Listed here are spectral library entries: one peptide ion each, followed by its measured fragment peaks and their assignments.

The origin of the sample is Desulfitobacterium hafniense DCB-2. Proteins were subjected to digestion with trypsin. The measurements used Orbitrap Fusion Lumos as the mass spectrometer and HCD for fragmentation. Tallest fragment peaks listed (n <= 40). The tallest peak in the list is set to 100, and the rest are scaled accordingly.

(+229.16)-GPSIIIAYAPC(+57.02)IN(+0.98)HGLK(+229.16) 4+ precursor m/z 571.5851
mass:110.072, I:12.0, id:Imm-H
mass:116.072, I:6.1
mass:136.077, I:28.6, id:Imm-Y
mass:178.253, I:45.6
mass:207.114, I:13.2, id:int. AY-CO
mass:225.100, I:5.7
mass:230.097, I:13.8, id:int. PC(+57.02)-CO
mass:230.172, I:12.3, id:intact tag
mass:235.109, I:10.7, id:int. AY
mass:246.130, I:6.7
mass:258.093, I:32.0, id:int. PC(+57.02)
mass:280.168, I:7.7
mass:329.131, I:5.9, id:int. APC(+57.02)
mass:349.230, I:5.7
mass:371.179, I:14.0, id:int. PC(+57.02)I
mass:376.280, I:18.7, id:y1+
mass:399.742, I:8.8, id:y5++
mass:443.285, I:5.6, id:a3+
mass:471.282, I:27.3, id:b3+
mass:486.206, I:7.7, id:int. PC(+57.02)IN(+0.98)
mass:489.365, I:10.2, id:y2+
mass:535.772, I:5.8
mass:536.300, I:10.5, id:y7++
mass:546.387, I:47.0, id:y3+
mass:556.371, I:27.6, id:a4+
mass:575.820, I:11.8
mass:584.367, I:100.0, id:b4+
mass:584.827, I:31.9, id:y8++
mass:620.345, I:8.4, id:y9++
mass:623.267, I:8.0, id:int. PC(+57.02)IN(+0.98)H
mass:669.456, I:7.6, id:a5+
mass:683.447, I:38.9, id:y4+
mass:697.452, I:85.7, id:b5+
mass:798.475, I:28.7, id:y5+
mass:810.538, I:10.0, id:b6+
mass:881.573, I:15.6, id:b7+
mass:911.562, I:12.4, id:y6+
mass:1071.585, I:5.7, id:y7+
mass:1168.646, I:8.7, id:y8+
mass:1535.584, I:5.7
Probability correct: 0.99

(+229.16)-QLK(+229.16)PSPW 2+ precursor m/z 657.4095
mass:173.151, I:4.4
mass:176.161, I:4.4
mass:178.250, I:8.9
mass:188.161, I:5.4
mass:230.172, I:84.1, id:intact tag
mass:230.179, I:4.0
mass:247.199, I:3.0
mass:302.153, I:22.3, id:y2+
mass:315.262, I:20.9
mass:330.237, I:7.5, id:a1+
mass:342.273, I:3.6
mass:343.258, I:38.3
mass:358.232, I:21.7, id:b1+
mass:386.264, I:3.7
mass:386.300, I:10.1
mass:400.795, I:6.9
mass:414.295, I:100.0
mass:443.322, I:3.6, id:a2+
mass:471.317, I:15.1, id:b2+
mass:471.354, I:3.1
mass:488.344, I:7.8
mass:490.323, I:4.2
mass:492.838, I:9.9
mass:497.831, I:3.8, id:b5-H2O++
mass:499.385, I:18.3
mass:506.837, I:8.2, id:b5++
mass:527.380, I:64.3
mass:564.368, I:6.5
mass:578.863, I:5.4
mass:645.465, I:3.0
mass:670.452, I:7.7
mass:671.450, I:8.1
mass:673.458, I:5.7
mass:674.457, I:7.6
mass:828.577, I:4.4, id:b3+
mass:843.498, I:5.2, id:y5+
mass:1155.680, I:6.4
mass:1156.681, I:9.2
mass:1158.686, I:5.3
mass:1159.687, I:6.1
Probability correct: 0.85

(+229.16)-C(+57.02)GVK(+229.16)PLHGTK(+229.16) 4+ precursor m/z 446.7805
mass:110.072, I:76.1, id:Imm-H
mass:183.151, I:5.3
mass:195.089, I:7.8, id:int. HG
mass:230.172, I:78.2, id:intact tag
mass:230.179, I:6.1
mass:259.654, I:8.2
mass:313.247, I:4.4
mass:317.205, I:4.8
mass:327.204, I:5.5, id:y4-H2O++
mass:330.274, I:4.7
mass:336.209, I:10.2, id:y4++
mass:376.280, I:31.0, id:y1+
mass:386.264, I:9.2
mass:390.205, I:9.2, id:b1+
mass:430.289, I:6.8
mass:438.285, I:28.0
mass:452.283, I:100.0, id:b4++
mass:459.318, I:4.7, id:y2-H2O+
mass:463.312, I:6.3
mass:477.329, I:17.2, id:y2+
mass:500.811, I:8.9, id:b5++
mass:514.361, I:4.1, id:int. GVK(+229.16)
mass:516.340, I:12.3, id:y3-H2O+
mass:518.301, I:9.2, id:a3+
mass:534.351, I:72.8, id:y3+
mass:543.355, I:56.3
mass:546.297, I:14.0, id:b3+
mass:557.353, I:38.2, id:b6++
mass:563.323, I:8.7
mass:663.431, I:4.9
mass:671.411, I:13.3, id:y4+
mass:734.470, I:11.2
mass:735.469, I:19.4
mass:738.477, I:13.6
mass:745.433, I:6.5
mass:749.438, I:5.6
mass:927.576, I:4.8
mass:928.575, I:5.5
mass:930.582, I:4.4
mass:931.582, I:5.2
Probability correct: 0.99

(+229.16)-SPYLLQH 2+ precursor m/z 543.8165
mass:101.072, I:6.5, id:Imm-Q
mass:110.072, I:51.8, id:Imm-H
mass:136.077, I:4.9, id:Imm-Y
mass:156.078, I:90.8, id:y1+
mass:173.151, I:2.0
mass:176.161, I:1.9
mass:178.255, I:4.6
mass:193.635, I:6.0
mass:220.121, I:5.6
mass:221.105, I:9.1
mass:230.172, I:20.0, id:intact tag
mass:233.131, I:5.7, id:int. PY-CO
mass:242.152, I:2.1, id:int. LQ
mass:248.116, I:11.6
mass:249.100, I:24.9
mass:261.126, I:10.4, id:int. PY
mass:266.127, I:11.4, id:y2-H2O+
mass:267.111, I:25.9, id:y2-NH3+
mass:275.168, I:2.5
mass:284.138, I:2.9, id:y2+
mass:287.194, I:2.6
mass:289.210, I:8.3, id:a1+
mass:317.205, I:37.6, id:b1+
mass:352.258, I:3.7
mass:362.186, I:2.2
mass:374.211, I:9.7, id:int. PYL
mass:384.248, I:7.2
mass:397.223, I:2.2, id:y3+
mass:414.259, I:3.3, id:b2+
mass:549.328, I:27.8, id:a3+
mass:577.323, I:82.7, id:b3+
mass:662.413, I:39.6, id:a4+
mass:689.423, I:2.7
mass:690.408, I:100.0, id:b4+
mass:775.497, I:9.1, id:a5+
mass:803.493, I:35.5, id:b5+
mass:820.519, I:6.5
mass:903.557, I:3.9, id:a6+
mass:931.552, I:8.8, id:b6+
mass:932.542, I:3.6
Probability correct: 0.99